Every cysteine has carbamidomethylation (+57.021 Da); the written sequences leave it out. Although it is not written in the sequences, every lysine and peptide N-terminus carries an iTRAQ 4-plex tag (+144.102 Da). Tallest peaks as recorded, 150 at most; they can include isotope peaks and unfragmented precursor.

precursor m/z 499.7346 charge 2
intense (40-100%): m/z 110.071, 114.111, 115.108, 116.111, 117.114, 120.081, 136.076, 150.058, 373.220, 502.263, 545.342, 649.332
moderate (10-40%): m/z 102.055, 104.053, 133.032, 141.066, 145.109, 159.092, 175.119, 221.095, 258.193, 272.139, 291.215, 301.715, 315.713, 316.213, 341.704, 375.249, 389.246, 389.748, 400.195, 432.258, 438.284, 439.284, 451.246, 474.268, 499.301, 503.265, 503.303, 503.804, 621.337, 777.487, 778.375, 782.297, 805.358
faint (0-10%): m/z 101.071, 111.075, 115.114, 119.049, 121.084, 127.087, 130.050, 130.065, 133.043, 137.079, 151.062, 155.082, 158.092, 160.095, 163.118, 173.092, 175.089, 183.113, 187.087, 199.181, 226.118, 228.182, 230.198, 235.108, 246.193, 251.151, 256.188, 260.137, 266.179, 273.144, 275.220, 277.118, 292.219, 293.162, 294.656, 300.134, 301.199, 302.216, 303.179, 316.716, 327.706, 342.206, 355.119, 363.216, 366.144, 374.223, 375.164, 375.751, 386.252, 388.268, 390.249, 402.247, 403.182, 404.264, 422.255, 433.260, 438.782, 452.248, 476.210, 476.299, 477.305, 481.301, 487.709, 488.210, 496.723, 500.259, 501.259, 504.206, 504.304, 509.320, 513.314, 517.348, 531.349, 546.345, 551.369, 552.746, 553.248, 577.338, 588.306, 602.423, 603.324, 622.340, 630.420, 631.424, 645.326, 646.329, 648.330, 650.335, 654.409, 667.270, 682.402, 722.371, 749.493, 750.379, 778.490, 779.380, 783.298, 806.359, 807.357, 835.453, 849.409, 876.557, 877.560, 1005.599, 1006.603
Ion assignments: y1 +M at 150.058; y2 +A at 221.095; b1 +I at 258.193; b2 +D at 373.220; b3 +E at 502.263; b4 +F at 649.332; b5 +E at 778.375; b6 +A at 849.409; a1 at 230.198; a3 at 474.268; a4 at 621.337; a5 at 750.379; E immonium at 102.055; M immonium at 104.053; F immonium at 120.081; intact tag at 145.109; tag reporter at 114.111; tag reporter at 115.108; tag reporter at 115.114; tag reporter at 116.111; tag reporter at 117.114; F immonium 13C at 121.084; y1 13C at 151.062; b2 13C at 374.223; b3 13C at 503.265; a4 13C at 622.340; b4 13C at 650.335; b5 13C at 779.380
Peptide: IDEFEAM
Posterior probability: 0.99
Mods: only the fixed ones
Explained intensity: 46%
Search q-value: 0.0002
Order not fixed by the main ion series: none

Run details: Source species: Mus musculus. Conditions of this sample: material: sperm; itraq mix: Cmtm4 knockout and wild type. The protease here was trypsin. The instrument in this experiment was Q Exactive.